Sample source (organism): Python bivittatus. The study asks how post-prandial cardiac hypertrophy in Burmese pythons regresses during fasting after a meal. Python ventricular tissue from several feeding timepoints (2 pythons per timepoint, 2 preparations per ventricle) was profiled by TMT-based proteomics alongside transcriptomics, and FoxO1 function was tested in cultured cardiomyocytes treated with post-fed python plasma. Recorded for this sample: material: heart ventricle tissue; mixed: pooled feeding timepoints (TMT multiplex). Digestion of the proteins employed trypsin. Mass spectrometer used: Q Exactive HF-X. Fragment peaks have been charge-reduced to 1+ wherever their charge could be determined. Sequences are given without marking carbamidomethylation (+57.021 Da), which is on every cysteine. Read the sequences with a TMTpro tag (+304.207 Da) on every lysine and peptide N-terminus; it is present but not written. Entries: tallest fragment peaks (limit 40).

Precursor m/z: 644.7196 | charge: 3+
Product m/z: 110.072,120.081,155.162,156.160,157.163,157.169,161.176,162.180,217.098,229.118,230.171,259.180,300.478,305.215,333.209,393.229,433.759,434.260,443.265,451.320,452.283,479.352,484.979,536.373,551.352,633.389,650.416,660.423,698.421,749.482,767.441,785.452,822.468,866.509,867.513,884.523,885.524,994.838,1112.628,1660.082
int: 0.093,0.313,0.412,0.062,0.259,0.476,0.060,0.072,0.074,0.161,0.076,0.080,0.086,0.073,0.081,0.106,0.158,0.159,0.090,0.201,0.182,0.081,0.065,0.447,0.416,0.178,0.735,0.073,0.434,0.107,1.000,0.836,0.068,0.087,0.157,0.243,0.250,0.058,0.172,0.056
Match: no peptide assigned
Measured neutral mass: 1931.137 Da